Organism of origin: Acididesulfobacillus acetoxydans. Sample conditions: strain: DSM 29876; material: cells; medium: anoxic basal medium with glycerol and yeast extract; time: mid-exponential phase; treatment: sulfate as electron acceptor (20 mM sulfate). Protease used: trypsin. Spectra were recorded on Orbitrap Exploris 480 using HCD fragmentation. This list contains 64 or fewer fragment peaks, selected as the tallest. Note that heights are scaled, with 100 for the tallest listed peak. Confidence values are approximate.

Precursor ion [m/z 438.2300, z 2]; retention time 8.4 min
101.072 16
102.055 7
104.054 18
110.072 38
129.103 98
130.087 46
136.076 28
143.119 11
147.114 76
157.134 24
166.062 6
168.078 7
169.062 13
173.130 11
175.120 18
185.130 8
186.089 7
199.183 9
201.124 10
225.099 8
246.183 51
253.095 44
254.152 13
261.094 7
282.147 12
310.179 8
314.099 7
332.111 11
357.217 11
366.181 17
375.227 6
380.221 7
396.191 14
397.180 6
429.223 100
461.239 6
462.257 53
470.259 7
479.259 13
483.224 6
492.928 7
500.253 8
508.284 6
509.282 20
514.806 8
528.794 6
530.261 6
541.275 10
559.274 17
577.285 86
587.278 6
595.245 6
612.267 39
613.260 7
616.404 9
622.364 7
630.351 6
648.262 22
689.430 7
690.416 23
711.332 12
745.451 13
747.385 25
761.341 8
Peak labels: y1 +K 147.11, y2 +V 246.18, y3 +E 375.23, y4 +S 462.26, y5 +D 577.29, y7 +GL 747.39, b2 +QG 186.09, y1-H2O 129.10, y1-NH3 130.09, y3-H2O 357.22, y5-H2O 559.27, b2-H2O 168.08, b2-NH3 169.06, b3-NH3 282.15, b4-H2O 396.19, b4-NH3 397.18, b5-H2O 483.22, b6-H2O 612.27, b6-NH3 613.26, b7-H2O 711.33, a1 101.07, p-H2O++ 429.22, int(DSE-H2O) 314.10, int(DSE) 332.11, imm E 102.06
Best candidate: QGLDSEVK
Confidence: confident
Modifications: none
Molecular formula: C36H62N10O15
Calculated monoisotopic mass: 874.4396 Da
Error: +6.7 ppm
Matched intensity: 60%
Taxon: Acididesulfobacillus acetoxydans